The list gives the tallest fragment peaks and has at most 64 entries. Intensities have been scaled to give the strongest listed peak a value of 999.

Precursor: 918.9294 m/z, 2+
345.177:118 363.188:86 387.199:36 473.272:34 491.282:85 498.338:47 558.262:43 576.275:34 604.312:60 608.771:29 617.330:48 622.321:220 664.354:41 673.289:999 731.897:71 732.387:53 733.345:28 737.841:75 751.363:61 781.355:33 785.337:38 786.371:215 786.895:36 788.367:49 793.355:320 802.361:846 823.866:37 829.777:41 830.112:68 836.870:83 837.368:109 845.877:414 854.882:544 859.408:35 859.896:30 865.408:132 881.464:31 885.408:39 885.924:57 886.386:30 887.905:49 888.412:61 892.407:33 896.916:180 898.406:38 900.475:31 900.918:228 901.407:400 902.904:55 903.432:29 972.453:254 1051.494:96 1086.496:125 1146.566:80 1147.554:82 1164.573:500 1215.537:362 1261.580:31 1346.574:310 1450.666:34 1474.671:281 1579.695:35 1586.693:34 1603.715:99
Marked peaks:
363.19: y3
491.28: y4
622.32: y5
751.36: y6
865.41: y7
1051.49: y8
1164.57: y9
1450.67: y12
1579.70: y13
387.20: b3
558.26: b5
673.29: b6
786.37: b7
972.45: b8
1086.50: b9
1215.54: b10
1346.57: b11
1474.67: b12
737.84: b12^2
1603.72: b13
802.36: b13^2
845.88: b14^2
345.18: y3-18
473.27: y4-18
604.31: y5-18
1146.57: y9-18
1147.55: y9-17
1261.58: y10-18
781.36: y13-18^2
859.41: y14-18^2
859.90: y14-17^2
1586.69: b13-17
793.36: b13-18^2
836.87: b14-18^2
837.37: b14-17^2
Possible peptides:
- TREGNDLWNEMKESK | 99%
Modifications: none; Calculated monoisotopic mass: 1835.8472 Da; Share of listed intensity explained: 72%; Bond coverage: 12 of 14; Precursor neutral mass: 1835.844 Da; Order taken from the database: T1-R2, G4-N5

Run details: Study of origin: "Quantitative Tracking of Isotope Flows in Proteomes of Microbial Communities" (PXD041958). Sample details: organism: acid mine drainage microbial community; material: biofilm; time: time point 0; setting: laboratory bioreactor, 40 °C, aerobic. Enzyme used for proteolysis: trypsin. Spectra were acquired by CID fragmentation; the instrument was LTQ Orbitrap Velos.